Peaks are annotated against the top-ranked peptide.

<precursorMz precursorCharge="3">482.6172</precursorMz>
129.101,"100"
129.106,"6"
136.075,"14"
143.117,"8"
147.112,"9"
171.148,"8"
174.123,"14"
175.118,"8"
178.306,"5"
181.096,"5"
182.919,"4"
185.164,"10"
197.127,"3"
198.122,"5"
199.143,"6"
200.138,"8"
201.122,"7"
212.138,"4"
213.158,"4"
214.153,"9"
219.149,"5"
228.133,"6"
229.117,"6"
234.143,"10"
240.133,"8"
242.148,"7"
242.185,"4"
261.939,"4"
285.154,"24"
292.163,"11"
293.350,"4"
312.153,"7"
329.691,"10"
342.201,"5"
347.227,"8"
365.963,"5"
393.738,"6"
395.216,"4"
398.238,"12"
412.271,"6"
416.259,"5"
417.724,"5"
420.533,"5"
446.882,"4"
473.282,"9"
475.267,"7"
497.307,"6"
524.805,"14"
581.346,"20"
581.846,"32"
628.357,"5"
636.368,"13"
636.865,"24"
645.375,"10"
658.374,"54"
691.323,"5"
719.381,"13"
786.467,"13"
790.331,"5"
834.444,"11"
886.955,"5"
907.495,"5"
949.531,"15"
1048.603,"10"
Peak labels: 147.112 -> y1; 234.143 -> y2; 347.227 -> y3; 658.374 -> y6; 329.691 -> y6^2; 786.467 -> y7; 393.738 -> y7^2; 949.531 -> y8; 475.267 -> y8^2; 1048.603 -> y9; 524.805 -> y9^2; 581.346 -> y10^2; 645.375 -> y11^2; 285.154 -> b2; 398.238 -> b3; 497.307 -> b4; 636.368 -> y11-18^2; 636.865 -> y11-17^2; 129.101 -> a1; 185.164 -> IV-28 internal; 197.127 -> PV internal; 201.122 -> LS internal; 213.158 -> IV internal; 214.153 -> QI-28 internal; 229.117 -> DL internal; 242.148 -> QI internal; 292.163 -> YK internal; 312.153 -> PVD internal; 136.075 -> immonium Y
Putative IDs:
  [+57.0215]-VQIVYKPVDLSK	0.85
PTMs: carbamidomethylation on the N-terminus
Molecular formula: C67H112N16O19
Cleavages seen: 9 of 11
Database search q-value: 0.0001

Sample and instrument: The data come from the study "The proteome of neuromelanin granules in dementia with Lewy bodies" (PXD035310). The sample originates from Homo sapiens. The protein sample was treated with trypsin for digestion. Mass spectrometer: Orbitrap Fusion Lumos. Fragmentation method: HCD.